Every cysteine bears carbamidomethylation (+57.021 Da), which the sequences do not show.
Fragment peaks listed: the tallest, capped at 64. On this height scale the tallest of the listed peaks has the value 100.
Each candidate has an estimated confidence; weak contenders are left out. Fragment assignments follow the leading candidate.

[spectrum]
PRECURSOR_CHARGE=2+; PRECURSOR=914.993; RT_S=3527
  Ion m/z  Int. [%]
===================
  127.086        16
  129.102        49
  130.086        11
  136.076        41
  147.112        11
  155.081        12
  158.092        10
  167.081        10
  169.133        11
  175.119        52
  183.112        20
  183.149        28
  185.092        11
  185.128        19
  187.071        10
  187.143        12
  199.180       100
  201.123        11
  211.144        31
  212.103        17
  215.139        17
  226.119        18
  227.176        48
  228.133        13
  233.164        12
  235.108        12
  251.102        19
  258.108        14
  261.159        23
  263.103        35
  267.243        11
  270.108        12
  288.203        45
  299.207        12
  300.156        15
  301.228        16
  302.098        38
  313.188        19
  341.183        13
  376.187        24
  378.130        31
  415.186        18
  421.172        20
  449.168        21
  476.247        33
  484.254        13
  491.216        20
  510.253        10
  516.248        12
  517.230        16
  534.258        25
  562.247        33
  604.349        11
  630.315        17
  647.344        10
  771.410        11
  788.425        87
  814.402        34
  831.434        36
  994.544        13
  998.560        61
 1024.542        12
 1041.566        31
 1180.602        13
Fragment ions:
y1 +K	147.112
y5	476.247
y6 +K(+43.01)	647.344
y8 +PS	831.434
y10 +PL	1041.566
b2 +LI	227.176
b7	788.425
b9 +PL	998.560
y1-H2O	129.102
y1-NH3	130.086
y6-NH3	630.315
y8-NH3	814.402
y10-NH3	1024.542
b5-H2O	510.253
a2	199.180
internal IAD	300.156
internal ADD	302.098
internal DFL	376.187
internal DDF	378.130
internal IADD	415.186
internal ADDF	449.168
internal DDFL	491.216
Top candidate: LIADDFLPLPSK(+43.01)GNTGK
Conf.: 40%
Alternative assignments: other 60%

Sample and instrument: Peptides were produced with trypsin as the protease. Method used for fragmentation: HCD.